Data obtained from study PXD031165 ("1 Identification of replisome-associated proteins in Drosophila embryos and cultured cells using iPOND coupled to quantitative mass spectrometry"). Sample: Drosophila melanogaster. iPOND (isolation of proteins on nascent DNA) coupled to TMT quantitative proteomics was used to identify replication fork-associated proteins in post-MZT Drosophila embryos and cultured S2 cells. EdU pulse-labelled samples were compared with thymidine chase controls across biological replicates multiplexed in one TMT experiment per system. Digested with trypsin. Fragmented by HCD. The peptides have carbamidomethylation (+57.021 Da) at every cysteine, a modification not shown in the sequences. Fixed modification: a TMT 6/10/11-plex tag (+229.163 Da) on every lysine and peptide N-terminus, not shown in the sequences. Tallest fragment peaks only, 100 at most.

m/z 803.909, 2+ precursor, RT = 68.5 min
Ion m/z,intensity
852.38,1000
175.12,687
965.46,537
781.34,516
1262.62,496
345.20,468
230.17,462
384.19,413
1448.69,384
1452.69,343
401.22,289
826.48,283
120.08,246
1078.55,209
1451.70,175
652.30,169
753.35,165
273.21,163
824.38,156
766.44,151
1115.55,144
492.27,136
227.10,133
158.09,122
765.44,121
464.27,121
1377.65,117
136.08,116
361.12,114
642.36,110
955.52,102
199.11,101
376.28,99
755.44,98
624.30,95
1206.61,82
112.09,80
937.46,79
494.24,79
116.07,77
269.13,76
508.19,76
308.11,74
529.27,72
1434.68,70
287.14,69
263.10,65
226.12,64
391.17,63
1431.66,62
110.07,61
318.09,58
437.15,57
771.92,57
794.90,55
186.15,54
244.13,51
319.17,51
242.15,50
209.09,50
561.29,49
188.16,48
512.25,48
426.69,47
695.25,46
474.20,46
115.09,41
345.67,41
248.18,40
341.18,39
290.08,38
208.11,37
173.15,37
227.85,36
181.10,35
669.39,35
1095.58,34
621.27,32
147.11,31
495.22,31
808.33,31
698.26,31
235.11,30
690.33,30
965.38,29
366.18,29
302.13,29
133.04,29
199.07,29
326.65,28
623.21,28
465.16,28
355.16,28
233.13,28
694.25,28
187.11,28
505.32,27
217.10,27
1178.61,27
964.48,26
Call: DFCEAILQPER
Confidence: 99%
Modified residues: only the fixed ones | Formula: C67[13C]4H112N17[15N]O22S | Monoisotopic mass: 1605.8024 Da | Share of listed intensity explained: 69% | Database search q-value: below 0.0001 | Source protein: SD01848p (CPT2, Q8MQY1) | Residues: 546-556 | Organism: Drosophila melanogaster | Measured neutral mass: 1605.803 Da | Order not fixed by the main ion series: P9-E10
Assigned peaks:
- imm R-NH3, 112.09
- imm F, 120.08
- imm C(cam), 133.04
- y1-NH3, 158.09
- y1, 175.12
- int. PE-CO, 199.11
- int. PE-H2O, 209.09
- int. QP, 226.12
- int. PE, 227.10
- whole tag, 230.17
- int. LQ, 242.15
- y2-NH3, 287.14
- int. CE, 290.08
- int. FC, 308.11
- b1, 345.20
- int. QPE, 355.16
- int. CEA, 361.12
- y3-NH3, 384.19
- y3, 401.22
- int. FCE, 437.15
- a2, 464.27
- int. CEAI, 474.20
- b2, 492.27
- int. FCEA, 508.19
- y4-NH3, 512.25
- y4, 529.27
- a3, 624.30
- y5, 642.36
- b3, 652.30
- a4, 753.35
- y6, 755.44
- b4, 781.34
- p-H2O(2+), 794.90
- a5, 824.38
- y7, 826.48
- b5, 852.38
- y8, 955.52
- b6, 965.46
- b7, 1078.55
- y9, 1115.55
- a8, 1178.61
- b8, 1206.61
- y10, 1262.62